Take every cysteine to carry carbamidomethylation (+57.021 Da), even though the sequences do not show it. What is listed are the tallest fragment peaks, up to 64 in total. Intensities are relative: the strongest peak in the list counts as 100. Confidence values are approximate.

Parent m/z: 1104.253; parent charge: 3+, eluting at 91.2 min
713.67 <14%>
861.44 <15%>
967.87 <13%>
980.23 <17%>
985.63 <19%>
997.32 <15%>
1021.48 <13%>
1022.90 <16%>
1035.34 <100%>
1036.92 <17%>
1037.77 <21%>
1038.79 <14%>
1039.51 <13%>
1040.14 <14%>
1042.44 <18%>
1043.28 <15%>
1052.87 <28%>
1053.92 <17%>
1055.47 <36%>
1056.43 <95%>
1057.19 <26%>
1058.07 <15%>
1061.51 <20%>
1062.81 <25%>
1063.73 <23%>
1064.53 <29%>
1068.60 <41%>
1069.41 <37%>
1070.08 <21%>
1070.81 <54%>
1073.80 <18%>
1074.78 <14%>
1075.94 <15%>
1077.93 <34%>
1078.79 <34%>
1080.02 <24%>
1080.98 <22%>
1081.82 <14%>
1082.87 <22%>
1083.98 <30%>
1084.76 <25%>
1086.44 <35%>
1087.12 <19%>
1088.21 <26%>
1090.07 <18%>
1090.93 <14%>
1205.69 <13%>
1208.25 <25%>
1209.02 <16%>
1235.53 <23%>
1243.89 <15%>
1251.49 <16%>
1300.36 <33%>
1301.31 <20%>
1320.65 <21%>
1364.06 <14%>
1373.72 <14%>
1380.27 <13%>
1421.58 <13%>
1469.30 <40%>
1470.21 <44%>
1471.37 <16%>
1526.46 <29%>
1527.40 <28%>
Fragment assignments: 1205.69 [y11], 1320.65 [y12], 1208.25 [y22++], 1243.89 [y23++], 1300.36 [y24++], 1469.30 [y27++], 1526.46 [y28++]
Plausible peptides: {"MQNPQILAALQERLDGLVDTPTGYIESLPK": "likely"}
Precursor neutral mass: 3309.737 Da

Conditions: Digestion: trypsin. The method of fragmentation was CID. Fragments were measured at unit resolution, so match them within 0.5 m/z.